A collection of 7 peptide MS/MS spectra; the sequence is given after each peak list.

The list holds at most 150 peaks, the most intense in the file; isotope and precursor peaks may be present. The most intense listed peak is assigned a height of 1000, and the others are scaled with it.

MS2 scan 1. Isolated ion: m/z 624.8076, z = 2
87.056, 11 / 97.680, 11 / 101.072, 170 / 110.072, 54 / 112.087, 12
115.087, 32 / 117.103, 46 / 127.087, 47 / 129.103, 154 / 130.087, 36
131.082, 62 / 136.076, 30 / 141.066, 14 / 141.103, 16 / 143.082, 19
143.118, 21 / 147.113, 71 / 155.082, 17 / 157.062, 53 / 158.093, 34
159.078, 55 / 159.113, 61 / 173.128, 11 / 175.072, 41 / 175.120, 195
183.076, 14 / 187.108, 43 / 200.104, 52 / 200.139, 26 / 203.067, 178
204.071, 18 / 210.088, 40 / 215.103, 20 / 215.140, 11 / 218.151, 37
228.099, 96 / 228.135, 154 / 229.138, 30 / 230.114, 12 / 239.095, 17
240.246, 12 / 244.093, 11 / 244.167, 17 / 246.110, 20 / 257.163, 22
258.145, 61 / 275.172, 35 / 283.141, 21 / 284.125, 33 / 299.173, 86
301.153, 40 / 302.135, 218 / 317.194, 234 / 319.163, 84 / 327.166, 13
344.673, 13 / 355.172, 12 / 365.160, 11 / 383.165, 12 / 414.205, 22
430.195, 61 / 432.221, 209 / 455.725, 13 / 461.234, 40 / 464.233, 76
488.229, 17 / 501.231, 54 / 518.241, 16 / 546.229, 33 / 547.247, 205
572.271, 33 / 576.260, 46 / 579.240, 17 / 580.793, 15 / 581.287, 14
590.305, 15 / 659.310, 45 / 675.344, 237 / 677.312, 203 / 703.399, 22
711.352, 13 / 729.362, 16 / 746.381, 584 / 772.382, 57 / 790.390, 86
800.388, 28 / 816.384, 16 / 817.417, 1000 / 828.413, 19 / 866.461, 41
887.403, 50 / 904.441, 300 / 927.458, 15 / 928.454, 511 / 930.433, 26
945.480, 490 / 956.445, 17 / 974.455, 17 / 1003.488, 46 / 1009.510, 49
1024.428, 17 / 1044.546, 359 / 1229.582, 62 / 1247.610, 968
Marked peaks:
147.11,y1
218.15,y2
461.23,y4
576.26,y5
677.31,y6
790.39,y7
904.44,y8
159.08,b2
246.11,b3
129.10,y1-18
130.09,y1-17
200.14,y2-18
659.31,y6-18
772.38,y7-18
887.40,y8-17
141.07,b2-18
228.10,b3-18
327.17,b4-18
131.08,a2
87.06,imm(N)
Candidates: {"ASSVNLTDNEAK": "90%"}
Formula: C50H85N15O22
Measured neutral mass: 1247.601 Da

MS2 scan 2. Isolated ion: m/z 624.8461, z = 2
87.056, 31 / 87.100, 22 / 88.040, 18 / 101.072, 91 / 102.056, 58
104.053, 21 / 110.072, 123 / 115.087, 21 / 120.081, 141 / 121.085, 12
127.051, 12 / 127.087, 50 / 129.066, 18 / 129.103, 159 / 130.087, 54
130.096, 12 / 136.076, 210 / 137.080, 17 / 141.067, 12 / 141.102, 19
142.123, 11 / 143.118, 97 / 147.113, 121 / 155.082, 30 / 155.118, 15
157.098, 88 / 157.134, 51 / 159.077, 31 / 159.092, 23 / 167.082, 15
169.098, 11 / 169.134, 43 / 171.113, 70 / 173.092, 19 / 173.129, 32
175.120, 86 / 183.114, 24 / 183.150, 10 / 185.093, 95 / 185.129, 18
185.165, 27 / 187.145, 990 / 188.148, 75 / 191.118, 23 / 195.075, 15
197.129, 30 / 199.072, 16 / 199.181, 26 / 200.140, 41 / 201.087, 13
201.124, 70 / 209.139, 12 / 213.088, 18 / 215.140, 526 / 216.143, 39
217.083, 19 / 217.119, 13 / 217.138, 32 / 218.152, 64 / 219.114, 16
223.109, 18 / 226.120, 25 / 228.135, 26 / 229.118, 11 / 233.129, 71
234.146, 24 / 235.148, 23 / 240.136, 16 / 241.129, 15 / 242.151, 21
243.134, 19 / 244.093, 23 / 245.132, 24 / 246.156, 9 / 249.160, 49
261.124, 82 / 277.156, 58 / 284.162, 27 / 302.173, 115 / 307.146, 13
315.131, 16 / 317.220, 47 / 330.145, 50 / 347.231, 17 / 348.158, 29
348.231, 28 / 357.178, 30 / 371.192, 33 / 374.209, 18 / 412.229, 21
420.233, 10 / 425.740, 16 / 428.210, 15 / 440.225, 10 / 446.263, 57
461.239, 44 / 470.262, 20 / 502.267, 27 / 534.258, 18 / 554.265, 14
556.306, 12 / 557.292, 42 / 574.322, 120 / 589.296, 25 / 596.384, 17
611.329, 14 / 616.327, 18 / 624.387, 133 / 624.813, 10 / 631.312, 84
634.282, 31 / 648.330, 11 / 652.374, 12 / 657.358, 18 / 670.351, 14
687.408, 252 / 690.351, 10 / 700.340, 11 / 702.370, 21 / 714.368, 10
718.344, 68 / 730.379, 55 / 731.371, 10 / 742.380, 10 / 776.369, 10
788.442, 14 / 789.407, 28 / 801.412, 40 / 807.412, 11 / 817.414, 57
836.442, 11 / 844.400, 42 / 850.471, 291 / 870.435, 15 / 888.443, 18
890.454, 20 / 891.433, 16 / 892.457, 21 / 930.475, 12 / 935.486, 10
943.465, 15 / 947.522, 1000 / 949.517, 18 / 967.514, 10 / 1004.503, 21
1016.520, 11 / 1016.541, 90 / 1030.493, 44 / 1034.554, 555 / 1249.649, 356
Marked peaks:
147.11,y1
218.15,y2
317.22,y3
446.26,y4
574.32,y5
687.41,y6
850.47,y7
425.74,y7(2+)
947.52,y8
1034.55,y9
215.14,b2
302.17,b3
129.10,y1-18
130.09,y1-17
200.14,y2-18
201.12,y2-17
556.31,y5-18
557.29,y5-17
1016.54,y9-18
197.13,b2-18
284.16,b3-18
657.36,b6-18
187.15,a2
143.12,VA-28 internal
157.10,SP-28 internal
167.08,SP-18 internal
171.11,VA internal
185.09,SP internal
229.12,EV internal
233.13,PY-28 internal
242.15,LQ internal
249.16,YL-28 internal
261.12,PY internal
277.16,YL internal
330.15,SPY-18 internal
348.16,SPY internal
357.18,QEV internal
371.19,LQE internal
374.21,PYL internal
461.24,LSPY internal
470.26,LQEV internal
502.27,PYLQ internal
534.26,YLQE internal
631.31,PYLQE internal
730.38,PYLQEV internal
101.07,imm(Q)
102.06,imm(E)
136.08,imm(Y)
137.08,imm(Y) iso1
188.15,a2 iso1
216.14,b2 iso1
Candidates: {"TLSPYLQEVAK": "99%"}
Formula: C57H93N13O18
Measured neutral mass: 1247.678 Da

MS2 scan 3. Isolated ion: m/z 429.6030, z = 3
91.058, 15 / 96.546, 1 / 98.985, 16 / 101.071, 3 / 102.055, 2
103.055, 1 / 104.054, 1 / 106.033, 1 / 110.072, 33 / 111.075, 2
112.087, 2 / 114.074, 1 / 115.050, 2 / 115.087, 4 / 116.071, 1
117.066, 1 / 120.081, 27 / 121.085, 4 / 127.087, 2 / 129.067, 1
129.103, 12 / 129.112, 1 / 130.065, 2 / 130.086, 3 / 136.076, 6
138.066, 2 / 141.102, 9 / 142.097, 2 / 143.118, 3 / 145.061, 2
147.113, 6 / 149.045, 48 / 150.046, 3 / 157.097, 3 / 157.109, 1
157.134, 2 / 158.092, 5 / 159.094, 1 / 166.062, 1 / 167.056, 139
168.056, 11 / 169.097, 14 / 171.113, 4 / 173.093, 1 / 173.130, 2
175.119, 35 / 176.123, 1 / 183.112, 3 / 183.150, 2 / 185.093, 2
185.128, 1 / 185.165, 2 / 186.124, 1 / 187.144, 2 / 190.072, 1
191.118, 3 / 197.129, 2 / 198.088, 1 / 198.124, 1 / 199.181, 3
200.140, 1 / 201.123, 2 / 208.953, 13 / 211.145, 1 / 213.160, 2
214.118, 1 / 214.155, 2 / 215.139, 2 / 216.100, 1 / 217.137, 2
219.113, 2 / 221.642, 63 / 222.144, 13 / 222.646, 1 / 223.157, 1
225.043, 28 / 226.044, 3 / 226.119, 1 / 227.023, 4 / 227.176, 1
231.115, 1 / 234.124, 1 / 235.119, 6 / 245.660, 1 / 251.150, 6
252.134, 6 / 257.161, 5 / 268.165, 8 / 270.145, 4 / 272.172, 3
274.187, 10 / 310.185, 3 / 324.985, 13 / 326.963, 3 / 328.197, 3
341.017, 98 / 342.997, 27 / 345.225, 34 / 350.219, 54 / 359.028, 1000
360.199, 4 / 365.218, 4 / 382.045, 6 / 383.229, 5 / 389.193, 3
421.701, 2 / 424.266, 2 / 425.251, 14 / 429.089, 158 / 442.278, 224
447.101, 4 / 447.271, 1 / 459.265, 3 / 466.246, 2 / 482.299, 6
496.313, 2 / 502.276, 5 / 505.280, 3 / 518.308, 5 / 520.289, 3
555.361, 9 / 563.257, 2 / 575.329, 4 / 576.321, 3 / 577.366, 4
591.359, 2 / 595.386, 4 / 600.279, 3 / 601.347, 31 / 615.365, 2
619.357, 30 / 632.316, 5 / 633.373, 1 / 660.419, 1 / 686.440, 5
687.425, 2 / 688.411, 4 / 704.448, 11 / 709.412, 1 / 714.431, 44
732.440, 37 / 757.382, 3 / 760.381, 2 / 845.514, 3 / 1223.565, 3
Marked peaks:
175.12,y1
274.19,y2
345.23,y3
442.28,y4
221.64,y4(2+)
555.36,y5
213.16,b2
350.22,b3
447.27,b4
518.31,b5
619.36,b6
310.19,b6(2+)
732.44,b7
157.11,y1-18
158.09,y1-17
257.16,y2-17
328.20,y3-17
424.27,y4-18
425.25,y4-17
601.35,b6-18
714.43,b7-18
185.17,a2
591.36,a6
704.45,a7
252.13,PAT-18 internal
268.17,PAV internal
270.15,PAT internal
383.23,PATL internal
496.31,PATLL internal
110.07,imm(H)
112.09,imm(R-17)
111.08,imm(H) iso1
159.09,y1-17 iso1
176.12,y1 iso1
222.14,y4(2+) iso1
222.65,y4(2+) iso2
Candidates: {"VLHPATLLPAVR": "99%"}
Formula: C60H103N17O14
Measured neutral mass: 1285.787 Da

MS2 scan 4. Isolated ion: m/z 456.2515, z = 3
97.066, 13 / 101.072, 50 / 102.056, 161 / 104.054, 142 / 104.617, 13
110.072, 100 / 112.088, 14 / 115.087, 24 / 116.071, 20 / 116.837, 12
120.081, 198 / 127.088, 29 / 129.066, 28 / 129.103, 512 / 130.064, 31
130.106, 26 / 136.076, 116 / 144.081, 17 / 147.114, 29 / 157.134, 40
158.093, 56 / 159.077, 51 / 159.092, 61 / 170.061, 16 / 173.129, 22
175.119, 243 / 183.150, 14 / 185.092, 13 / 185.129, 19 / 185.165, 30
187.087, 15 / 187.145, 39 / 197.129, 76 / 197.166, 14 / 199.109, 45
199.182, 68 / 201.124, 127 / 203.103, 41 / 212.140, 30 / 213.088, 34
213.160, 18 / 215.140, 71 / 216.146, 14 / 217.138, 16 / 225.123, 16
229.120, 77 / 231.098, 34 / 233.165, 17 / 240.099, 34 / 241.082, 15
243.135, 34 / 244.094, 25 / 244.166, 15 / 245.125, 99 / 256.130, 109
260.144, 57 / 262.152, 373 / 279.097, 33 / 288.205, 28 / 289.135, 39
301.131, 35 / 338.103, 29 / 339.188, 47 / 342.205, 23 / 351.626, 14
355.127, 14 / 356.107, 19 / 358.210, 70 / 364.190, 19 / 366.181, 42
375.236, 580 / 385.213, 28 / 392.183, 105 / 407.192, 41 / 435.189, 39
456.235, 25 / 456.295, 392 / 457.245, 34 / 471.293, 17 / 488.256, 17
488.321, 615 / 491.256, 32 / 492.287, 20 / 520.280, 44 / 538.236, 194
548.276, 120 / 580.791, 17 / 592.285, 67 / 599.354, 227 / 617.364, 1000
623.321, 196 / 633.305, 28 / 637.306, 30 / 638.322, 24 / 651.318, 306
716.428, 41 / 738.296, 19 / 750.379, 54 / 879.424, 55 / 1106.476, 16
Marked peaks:
175.12,y1
262.15,y2
375.24,y3
488.32,y4
617.36,y5
716.43,y6
260.14,b2
538.24,b4
651.32,b5
879.42,b7
158.09,y1-17
245.13,y2-17
358.21,y3-17
471.29,y4-17
599.35,y5-18
203.10,b3-18(2+)
633.31,b5-18
623.32,a5
173.13,LS-28 internal
185.17,IV-28 internal
201.12,LS internal
213.16,IV internal
215.14,EL-28 internal
225.12,EL-18 internal
229.12,DI internal
243.14,EL internal
279.10,YD internal
342.21,IVE internal
392.18,YDI internal
407.19,KYD internal
520.28,KYDI internal
102.06,imm(E)
104.05,imm(M)
112.09,imm(R-17)
136.08,imm(Y)
216.15,EL-28 internal iso1
Candidates: {"MKYDIVELLSR": "98%"}
Formula: C61H103N15O18S
Measured neutral mass: 1365.733 Da

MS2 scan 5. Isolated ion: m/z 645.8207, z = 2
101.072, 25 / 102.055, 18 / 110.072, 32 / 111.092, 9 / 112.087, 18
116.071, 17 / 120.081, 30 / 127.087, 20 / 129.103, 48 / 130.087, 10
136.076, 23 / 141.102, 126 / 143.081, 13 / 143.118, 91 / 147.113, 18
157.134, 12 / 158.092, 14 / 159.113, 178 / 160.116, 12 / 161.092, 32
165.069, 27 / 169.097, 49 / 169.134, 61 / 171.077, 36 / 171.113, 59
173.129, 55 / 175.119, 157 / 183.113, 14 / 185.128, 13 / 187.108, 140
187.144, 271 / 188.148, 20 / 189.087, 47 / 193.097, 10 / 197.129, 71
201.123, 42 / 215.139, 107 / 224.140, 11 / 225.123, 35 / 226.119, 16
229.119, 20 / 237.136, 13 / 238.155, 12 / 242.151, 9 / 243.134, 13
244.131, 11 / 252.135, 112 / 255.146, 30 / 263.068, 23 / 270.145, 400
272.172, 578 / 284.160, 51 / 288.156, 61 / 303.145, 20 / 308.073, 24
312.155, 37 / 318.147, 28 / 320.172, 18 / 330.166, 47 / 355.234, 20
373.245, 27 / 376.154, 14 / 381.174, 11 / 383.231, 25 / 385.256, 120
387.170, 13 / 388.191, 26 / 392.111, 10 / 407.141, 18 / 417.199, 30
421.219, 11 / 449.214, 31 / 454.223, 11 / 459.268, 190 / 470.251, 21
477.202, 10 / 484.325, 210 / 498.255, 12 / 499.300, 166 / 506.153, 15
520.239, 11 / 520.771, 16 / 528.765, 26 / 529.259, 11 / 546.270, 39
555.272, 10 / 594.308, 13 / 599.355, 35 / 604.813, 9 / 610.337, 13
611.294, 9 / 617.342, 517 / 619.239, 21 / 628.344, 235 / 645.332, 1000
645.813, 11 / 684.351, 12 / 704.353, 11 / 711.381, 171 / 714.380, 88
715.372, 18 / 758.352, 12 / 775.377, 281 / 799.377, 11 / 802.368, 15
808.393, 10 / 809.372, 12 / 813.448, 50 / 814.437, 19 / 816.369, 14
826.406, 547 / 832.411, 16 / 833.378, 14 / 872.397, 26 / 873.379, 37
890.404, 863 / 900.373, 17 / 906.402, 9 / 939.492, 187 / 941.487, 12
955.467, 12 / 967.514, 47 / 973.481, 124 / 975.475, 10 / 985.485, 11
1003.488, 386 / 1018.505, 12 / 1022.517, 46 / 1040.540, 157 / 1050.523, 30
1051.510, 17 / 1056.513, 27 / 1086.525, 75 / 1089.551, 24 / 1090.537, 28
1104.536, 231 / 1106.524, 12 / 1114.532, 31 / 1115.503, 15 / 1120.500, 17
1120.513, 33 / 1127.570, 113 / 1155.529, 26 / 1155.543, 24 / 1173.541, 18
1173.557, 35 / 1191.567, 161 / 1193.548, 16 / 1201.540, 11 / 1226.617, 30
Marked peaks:
175.12,y1
272.17,y2
385.26,y3
499.30,y4
628.34,y5
775.38,y6
388.19,y6(2+)
890.40,y7
1003.49,y8
1104.54,y9
1191.57,y10
187.11,b2
288.16,b3
158.09,y1-17
255.15,y2-17
610.34,y5-18
711.38,y6-64
758.35,y6-17
826.41,y7-64
872.40,y7-18
873.38,y7-17
939.49,y8-64
985.49,y8-18
1040.54,y9-64
1086.53,y9-18
1127.57,y10-64
1173.56,y10-18
169.10,b2-18
270.15,b3-18
383.23,b4-18
498.26,b5-18
955.47,b9-64
159.11,a2
161.09,ST-28 internal
171.08,ST-18 internal
187.14,TL-28 internal
189.09,ST internal
197.13,TL-18 internal
201.12,LD-28 internal
215.14,TL internal
229.12,LD internal
263.07,DM(ox) internal
312.16,TLD-18 internal
330.17,TLD internal
376.15,LDM(ox) internal
392.11,DM(ox)E internal
417.20,STLD internal
477.20,TLDM(ox) internal
506.15,DM(ox)EN internal
102.06,imm(E)
112.09,imm(R-17)
160.12,a2 iso1
188.15,TL-28 internal iso1
Candidates: {"VSTLDM(ox)ENLPR": "99%"}
Formula: C53H91N15O20S
Measured neutral mass: 1289.627 Da

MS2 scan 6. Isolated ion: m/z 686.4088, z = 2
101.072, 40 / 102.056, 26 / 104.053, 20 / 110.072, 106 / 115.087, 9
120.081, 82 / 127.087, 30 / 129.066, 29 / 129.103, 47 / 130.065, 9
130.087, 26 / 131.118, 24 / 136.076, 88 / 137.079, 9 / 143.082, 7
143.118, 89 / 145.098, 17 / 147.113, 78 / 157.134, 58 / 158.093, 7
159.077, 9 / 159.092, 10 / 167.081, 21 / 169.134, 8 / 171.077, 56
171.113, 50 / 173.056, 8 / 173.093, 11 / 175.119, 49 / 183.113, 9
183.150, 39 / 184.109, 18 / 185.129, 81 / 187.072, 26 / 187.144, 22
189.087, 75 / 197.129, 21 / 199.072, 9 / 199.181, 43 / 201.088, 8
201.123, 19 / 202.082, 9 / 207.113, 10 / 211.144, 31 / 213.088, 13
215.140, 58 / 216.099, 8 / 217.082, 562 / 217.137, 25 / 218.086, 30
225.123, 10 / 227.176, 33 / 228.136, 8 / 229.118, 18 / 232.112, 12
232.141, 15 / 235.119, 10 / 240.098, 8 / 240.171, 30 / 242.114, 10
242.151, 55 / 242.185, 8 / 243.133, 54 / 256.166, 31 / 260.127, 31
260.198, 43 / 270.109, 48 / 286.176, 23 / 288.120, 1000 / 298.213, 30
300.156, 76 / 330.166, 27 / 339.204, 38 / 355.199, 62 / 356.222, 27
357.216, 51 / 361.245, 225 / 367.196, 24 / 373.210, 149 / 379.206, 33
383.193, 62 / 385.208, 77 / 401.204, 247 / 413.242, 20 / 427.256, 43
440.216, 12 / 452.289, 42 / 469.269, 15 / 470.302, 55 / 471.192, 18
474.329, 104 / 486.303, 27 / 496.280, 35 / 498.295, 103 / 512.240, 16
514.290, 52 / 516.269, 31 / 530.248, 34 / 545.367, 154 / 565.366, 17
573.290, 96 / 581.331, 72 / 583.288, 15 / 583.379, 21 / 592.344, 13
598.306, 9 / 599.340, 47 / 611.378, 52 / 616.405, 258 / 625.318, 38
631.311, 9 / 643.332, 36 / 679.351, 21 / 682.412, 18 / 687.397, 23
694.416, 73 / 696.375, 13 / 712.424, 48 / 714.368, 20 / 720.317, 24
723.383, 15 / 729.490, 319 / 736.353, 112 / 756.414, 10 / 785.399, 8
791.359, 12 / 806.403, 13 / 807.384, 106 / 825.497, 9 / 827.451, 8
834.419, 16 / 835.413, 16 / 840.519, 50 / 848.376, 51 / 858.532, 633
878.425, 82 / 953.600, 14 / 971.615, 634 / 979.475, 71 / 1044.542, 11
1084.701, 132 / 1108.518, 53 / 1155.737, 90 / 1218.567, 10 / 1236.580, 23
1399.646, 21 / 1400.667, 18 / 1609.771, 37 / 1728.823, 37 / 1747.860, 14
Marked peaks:
147.11,y1
260.20,y2
361.25,y3
474.33,y4
545.37,y5
616.41,y6
729.49,y7
858.53,y8
971.62,y9
1084.70,y10
1155.74,y11
217.08,b2
288.12,b3
401.20,b4
514.29,b5
643.33,b6
756.41,b7
827.45,b8
129.10,y1-18
130.09,y1-17
242.19,y2-18
840.52,y8-18
953.60,y9-18
199.07,b2-18
270.11,b3-18
383.19,b4-18
496.28,b5-18
625.32,b6-18
189.09,a2
260.13,a3
373.21,a4
115.09,AA-28 internal
143.08,AA internal
157.13,AL-28 internal
159.08,DA-28 internal
185.13,AL internal
187.07,DA internal
187.14,IT-28 internal
197.13,IT-18 internal
199.18,LL-28 internal
215.14,IT internal
225.12,LE-18 internal
227.18,LL internal
243.13,LE internal
256.17,IAA internal
286.18,AIT internal
298.21,ALL internal
300.16,DAL internal
357.22,AAIT internal
385.21,EIAA internal
413.24,DALL internal
427.26,ALLE internal
102.06,imm(E)
218.09,b2 iso1
Candidates: {"TDALLEIAAITLK": "99%"}
Formula: C62H110N14O20
Measured neutral mass: 1370.803 Da

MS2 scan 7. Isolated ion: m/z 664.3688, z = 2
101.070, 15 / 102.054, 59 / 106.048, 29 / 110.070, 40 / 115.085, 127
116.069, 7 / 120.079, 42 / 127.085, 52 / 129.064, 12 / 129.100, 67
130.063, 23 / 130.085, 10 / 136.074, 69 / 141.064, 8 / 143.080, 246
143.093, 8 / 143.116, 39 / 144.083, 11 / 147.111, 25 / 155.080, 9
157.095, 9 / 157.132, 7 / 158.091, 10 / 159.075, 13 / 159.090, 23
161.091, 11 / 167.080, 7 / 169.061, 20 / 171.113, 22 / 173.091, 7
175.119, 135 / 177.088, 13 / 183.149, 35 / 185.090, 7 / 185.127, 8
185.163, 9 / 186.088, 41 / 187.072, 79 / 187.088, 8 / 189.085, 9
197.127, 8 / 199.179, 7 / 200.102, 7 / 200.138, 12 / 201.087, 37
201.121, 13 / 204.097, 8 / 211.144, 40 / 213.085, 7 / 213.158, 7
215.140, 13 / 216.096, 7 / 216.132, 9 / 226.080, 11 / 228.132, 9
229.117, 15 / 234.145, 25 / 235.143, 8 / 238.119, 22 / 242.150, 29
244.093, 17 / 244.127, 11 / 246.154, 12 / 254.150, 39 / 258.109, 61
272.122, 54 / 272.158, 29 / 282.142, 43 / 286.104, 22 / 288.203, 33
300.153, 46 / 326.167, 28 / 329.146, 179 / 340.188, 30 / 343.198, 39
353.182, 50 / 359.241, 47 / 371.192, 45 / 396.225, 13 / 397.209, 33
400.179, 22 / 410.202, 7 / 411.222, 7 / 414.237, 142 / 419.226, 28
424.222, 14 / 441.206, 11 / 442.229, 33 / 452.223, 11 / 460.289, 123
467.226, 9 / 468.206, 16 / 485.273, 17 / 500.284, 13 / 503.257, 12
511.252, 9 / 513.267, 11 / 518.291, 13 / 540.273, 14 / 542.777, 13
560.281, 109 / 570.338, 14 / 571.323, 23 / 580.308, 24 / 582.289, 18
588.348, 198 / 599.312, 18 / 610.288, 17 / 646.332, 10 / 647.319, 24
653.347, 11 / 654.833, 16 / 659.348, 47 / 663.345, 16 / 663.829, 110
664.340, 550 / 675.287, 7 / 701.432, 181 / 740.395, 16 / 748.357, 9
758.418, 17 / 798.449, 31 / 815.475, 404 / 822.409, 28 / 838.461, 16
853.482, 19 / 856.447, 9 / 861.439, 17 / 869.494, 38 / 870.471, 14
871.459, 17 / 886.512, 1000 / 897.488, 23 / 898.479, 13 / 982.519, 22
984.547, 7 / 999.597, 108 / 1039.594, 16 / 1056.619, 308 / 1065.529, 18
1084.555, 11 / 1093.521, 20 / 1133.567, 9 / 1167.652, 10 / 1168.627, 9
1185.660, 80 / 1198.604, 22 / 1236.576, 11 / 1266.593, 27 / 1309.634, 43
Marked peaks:
175.12,y1
288.20,y2
359.24,y3
460.29,y4
588.35,y5
701.43,y6
815.48,y7
886.51,y8
999.60,y9
1056.62,y10
1185.66,y11
143.08,b2
272.12,b3
329.15,b4
442.23,b5
513.27,b6
740.40,b8
158.09,y1-17
570.34,y5-18
571.32,y5-17
798.45,y7-17
1039.59,y10-17
1167.65,y11-18
1168.63,y11-17
424.22,b5-18
610.29,b7-17
115.09,a2
244.13,a3
414.24,a5
485.27,a6
169.06,EG-18 internal
171.11,GI internal
173.09,TA internal
185.13,IA internal
186.09,AN internal
187.07,EG internal
200.14,NL-28 internal
201.09,AE internal
228.13,NL internal
242.15,LQ internal
258.11,AEG internal
343.20,LQT internal
371.19,AEGI internal
101.07,imm(Q)
102.05,imm(E)
144.08,b2 iso1
Candidates: {"AAEGIANLQTAIR": "99%"}
Formula: C56H98N18O19
Measured neutral mass: 1326.723 Da

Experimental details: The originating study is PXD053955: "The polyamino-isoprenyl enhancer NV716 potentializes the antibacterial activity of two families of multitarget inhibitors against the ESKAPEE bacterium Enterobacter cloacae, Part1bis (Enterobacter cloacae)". Sampled organism(s): Enterobacter cloacae. Digestion enzyme: trypsin. For these measurements the instrument was Q Exactive Plus. These are deconvoluted peaks, so an ion of higher charge, the precursor included, can appear at its 1+ m/z.